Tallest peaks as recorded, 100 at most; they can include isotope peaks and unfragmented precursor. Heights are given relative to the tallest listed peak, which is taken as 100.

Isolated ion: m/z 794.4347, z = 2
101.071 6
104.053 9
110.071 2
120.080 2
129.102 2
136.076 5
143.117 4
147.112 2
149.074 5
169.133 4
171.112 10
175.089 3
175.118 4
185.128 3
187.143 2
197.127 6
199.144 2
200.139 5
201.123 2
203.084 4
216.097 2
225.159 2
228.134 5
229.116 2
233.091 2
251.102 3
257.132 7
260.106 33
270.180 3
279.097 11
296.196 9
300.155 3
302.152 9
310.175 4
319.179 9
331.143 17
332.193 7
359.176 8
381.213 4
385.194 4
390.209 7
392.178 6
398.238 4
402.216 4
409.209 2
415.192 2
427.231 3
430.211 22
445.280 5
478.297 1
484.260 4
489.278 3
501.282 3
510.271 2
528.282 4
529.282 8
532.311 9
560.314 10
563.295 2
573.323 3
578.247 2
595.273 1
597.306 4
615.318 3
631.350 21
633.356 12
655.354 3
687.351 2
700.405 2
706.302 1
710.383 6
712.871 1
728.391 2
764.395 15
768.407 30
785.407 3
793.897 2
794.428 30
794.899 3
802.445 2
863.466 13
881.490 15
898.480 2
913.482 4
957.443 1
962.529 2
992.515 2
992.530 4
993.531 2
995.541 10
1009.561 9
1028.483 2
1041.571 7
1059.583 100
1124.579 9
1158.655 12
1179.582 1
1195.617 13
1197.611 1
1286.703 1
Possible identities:
  VAMQVPVVMTSLGQK (99%)
PTMs: none; Elemental formula: C69H122N18O20S2; Precursor error: +1.5 ppm; Intensity explained: 48%; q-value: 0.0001; Neutral mass: 1586.855 Da; Residues whose order the peaks leave open: V1-A2, G13-Q14
Peak annotations: 101.071 = imm(Q), 104.053 = imm(M), 129.102 = y1-H2O, 143.117 = a2, 147.112 = y1, 171.112 = b2, 296.196 = int(VPV), 302.152 = b3, 331.143 = int(AMQ), 332.193 = y3, 359.176 = int(MQV), 402.216 = a4, 430.211 = b4, 445.280 = y4, 501.282 = a5, 528.282 = int(PVVMT), 529.282 = b5, 532.311 = y5, 615.318 = int(PVVMTS), 633.356 = y6, 764.395 = y7, 794.428 = prec++, 863.466 = y8, 962.529 = y9, 1041.571 = y10-H2O, 1059.583 = y10, 1158.655 = y11, 1286.703 = y12

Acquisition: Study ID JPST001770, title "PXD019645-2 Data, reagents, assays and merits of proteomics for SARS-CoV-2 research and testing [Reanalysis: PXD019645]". The digesting enzyme was trypsin. Data were collected on Orbitrap Fusion Lumos.